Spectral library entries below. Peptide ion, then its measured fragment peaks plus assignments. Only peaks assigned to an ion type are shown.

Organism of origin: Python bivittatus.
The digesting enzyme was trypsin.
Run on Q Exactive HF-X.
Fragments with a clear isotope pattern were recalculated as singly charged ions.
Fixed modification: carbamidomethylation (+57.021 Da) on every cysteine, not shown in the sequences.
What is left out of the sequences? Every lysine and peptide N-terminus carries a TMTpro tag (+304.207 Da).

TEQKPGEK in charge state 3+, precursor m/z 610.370
(1829.090,1000) (p)
(1378.785,85) (b7)
(1095.663,59) (b4)
(734.437,884) (y4)
(663.364,96) (b3)
(647.903,58) (y6²⁺)
(637.382,113) (y3)
(583.874,47) (y5²⁺)
(548.336,213) (b4²⁺)
(535.305,118) (b2)
(451.320,426) (y1)
(406.263,80) (b1)
(305.215,278) (whole tag)
Confidence: confident